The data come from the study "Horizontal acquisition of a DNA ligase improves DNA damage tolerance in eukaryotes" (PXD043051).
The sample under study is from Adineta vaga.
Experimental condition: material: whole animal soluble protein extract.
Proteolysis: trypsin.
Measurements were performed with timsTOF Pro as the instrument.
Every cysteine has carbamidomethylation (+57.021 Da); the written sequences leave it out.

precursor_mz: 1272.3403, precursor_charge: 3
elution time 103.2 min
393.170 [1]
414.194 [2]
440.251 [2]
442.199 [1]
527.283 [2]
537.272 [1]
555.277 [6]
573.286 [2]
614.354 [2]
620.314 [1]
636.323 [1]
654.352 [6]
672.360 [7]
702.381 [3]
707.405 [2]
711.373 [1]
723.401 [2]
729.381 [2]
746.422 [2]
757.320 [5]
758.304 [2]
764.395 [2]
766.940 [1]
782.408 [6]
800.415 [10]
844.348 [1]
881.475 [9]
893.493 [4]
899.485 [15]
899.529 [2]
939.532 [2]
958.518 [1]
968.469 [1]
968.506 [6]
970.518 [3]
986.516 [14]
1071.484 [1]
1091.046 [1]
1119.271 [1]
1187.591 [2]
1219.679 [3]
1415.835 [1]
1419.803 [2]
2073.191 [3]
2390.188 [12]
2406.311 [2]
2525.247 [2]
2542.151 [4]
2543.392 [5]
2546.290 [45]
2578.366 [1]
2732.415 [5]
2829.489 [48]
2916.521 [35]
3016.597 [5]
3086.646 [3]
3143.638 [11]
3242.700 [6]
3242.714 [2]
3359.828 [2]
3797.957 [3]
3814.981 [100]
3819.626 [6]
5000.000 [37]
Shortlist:
1. EGSVSIVGAVSPPGGDFADPVTAATLSIVQVFWGLDKK: high
Monoisotopic mass: 3813.9829 Da
Mass error: +4.2 ppm
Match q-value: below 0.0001
Measured neutral mass: 3813.999 Da
Peak assignments: internal-PVTAA at 440.25, b5-H2O at 442.20, b6-H2O at 555.28, b6 at 573.29, b7-H2O at 654.35, b7 at 672.36, b8-H2O at 711.37, b8 at 729.38, y6 at 746.42, y13(2+) at 766.94, b9-H2O at 782.41, b9 at 800.42, b10-H2O at 881.48, y7 at 893.49, b10 at 899.49, a11 at 958.52, b11-H2O at 968.51, b11 at 986.52, y10 at 1219.68, y12 at 1419.80, y19 at 2073.19, y22 at 2406.31, y24 at 2578.37, y26 at 2732.42, y27 at 2829.49, y28 at 2916.52, y30 at 3086.65, y31 at 3143.64, y32 at 3242.71, prec at 3814.98